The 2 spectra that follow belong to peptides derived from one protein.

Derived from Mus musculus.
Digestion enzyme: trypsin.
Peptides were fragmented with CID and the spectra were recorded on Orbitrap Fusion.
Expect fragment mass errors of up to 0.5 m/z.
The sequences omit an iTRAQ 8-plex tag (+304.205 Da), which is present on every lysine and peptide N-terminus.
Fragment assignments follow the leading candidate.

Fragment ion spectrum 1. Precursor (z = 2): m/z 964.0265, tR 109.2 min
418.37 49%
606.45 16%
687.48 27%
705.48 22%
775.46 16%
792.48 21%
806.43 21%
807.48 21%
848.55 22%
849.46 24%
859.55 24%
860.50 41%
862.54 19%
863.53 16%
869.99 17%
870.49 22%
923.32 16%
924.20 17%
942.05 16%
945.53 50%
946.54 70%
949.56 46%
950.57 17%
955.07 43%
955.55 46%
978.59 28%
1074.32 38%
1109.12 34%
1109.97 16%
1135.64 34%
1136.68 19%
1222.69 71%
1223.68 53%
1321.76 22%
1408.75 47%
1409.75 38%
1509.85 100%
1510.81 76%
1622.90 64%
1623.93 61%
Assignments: 418.37 = b1 | 606.45 = b3 | 687.48 = b4-H2O | 705.48 = b4 | 775.46 = y6 | 792.48 = b5 | 849.46 = b6 | 862.54 = y7 | 949.56 = y8 | 950.57 = y8 13C | 955.07 = precursor-H2O²⁺ | 978.59 = b7 | 1135.64 = y10 | 1136.68 = y10 13C | 1222.69 = y11 | 1223.68 = y11 13C | 1321.76 = y12 | 1408.75 = y13 | 1409.75 = y13 13C | 1509.85 = y14 | 1510.81 = y14 13C
Match: LTSVSGESSLYNLPR
Confidence in the match: high
Close rivals: none

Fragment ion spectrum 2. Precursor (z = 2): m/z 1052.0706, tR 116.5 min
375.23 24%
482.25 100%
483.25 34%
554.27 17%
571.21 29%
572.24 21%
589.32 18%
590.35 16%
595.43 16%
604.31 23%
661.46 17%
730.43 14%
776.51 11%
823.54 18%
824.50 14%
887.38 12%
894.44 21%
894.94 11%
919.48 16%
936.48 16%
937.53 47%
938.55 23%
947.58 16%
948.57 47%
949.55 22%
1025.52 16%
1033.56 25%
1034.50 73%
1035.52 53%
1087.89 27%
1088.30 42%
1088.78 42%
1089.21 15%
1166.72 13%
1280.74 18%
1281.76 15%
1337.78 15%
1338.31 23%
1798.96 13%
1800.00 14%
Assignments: 595.43 = y3 | 661.46 = b3 | 823.54 = y5 | 824.50 = b4 | 919.48 = b5-H2O | 937.53 = b5 | 938.55 = y6 | 1033.56 = y7-H2O | 1034.50 = b6-H2O | 1035.52 = b6-H2O 13C | 1166.72 = y8 | 1280.74 = b8 | 1281.76 = b8 13C
Match: QVEYLDLDLDSGK
Confidence in the match: high
Close rivals: none

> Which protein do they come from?
GRB2-associated-binding protein 1 (Gab1, Q9QYY0).

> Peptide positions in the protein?
LTSVSGESSLYNLPR (249-263), QVEYLDLDLDSGK (625-637).

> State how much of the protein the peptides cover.
They cover 4% of the protein, 28 of its 695 residues.